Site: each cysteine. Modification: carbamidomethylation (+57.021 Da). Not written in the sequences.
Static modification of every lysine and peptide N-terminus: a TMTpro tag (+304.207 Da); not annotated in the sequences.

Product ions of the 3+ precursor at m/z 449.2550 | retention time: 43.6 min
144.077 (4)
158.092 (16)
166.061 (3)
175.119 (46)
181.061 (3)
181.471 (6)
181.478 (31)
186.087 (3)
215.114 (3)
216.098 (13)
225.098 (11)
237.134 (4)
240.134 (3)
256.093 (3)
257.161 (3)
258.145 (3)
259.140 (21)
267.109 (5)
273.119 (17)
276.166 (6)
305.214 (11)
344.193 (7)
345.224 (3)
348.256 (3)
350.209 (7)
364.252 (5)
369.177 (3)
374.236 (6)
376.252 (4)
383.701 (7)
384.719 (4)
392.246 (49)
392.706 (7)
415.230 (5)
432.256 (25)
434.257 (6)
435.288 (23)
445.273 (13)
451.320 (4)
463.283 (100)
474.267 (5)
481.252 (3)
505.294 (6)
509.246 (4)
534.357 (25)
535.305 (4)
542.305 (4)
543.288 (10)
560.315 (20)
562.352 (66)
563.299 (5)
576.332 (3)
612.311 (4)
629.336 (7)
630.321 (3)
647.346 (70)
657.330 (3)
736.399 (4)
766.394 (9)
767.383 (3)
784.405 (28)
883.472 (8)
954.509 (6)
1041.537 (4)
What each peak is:
175.119: y(1)+ +R
276.166: y(2)+ +T
432.256: y(4)+ +GV
560.315: y(5)+ +Q
647.346: y(6)+ +S
784.405: y(7)+ +H
392.706: y(7)++
883.472: y(8)+ +V
954.509: y(9)+ +A
392.246: b(1)+ +S
463.283: b(2)+ +A
562.352: b(3)+ +V
350.209: b(4)++ +H
158.092: y(1)-NH3+
259.140: y(2)-NH3+
415.230: y(4)-NH3+
542.305: y(5)-H2O+
543.288: y(5)-NH3+
629.336: y(6)-H2O+
630.321: y(6)-NH3+
766.394: y(7)-H2O+
767.383: y(7)-NH3+
383.701: y(7)-H2O++
445.273: b(2)-H2O+
384.719: b(5)-H2O++
364.252: a(1)+
435.288: a(2)+
534.357: a(3)+
186.087: internal QG
216.098: internal SQ
225.098: internal HS
237.134: internal VH
240.134: internal GVT-H2O
258.145: internal GVT
273.119: internal SQG
305.214: intact tag
Rank 1: SAVHSQGVTR
Confidence: near certain
Modified residues: only the fixed ones
Calculated mass: 1344.7435 Da
Precursor error: -0.2 ppm
From protein: Methylosome protein WDR77 (Wdr77, Q99J09)
Protein positions: 251-260
Protein's organism: Mus musculus
Order not shown by the fragments: G7-V8

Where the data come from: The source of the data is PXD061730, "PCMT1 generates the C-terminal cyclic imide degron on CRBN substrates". Organisms in this study: Homo sapiens and Mus musculus. Conditions of this sample: run type: fraction series; material: hippocampus; tmt channels: wild type and Crbn knockout mice (4 each); fraction: 4. Proteolytic enzyme: trypsin. Setup: Orbitrap Eclipse, HCD.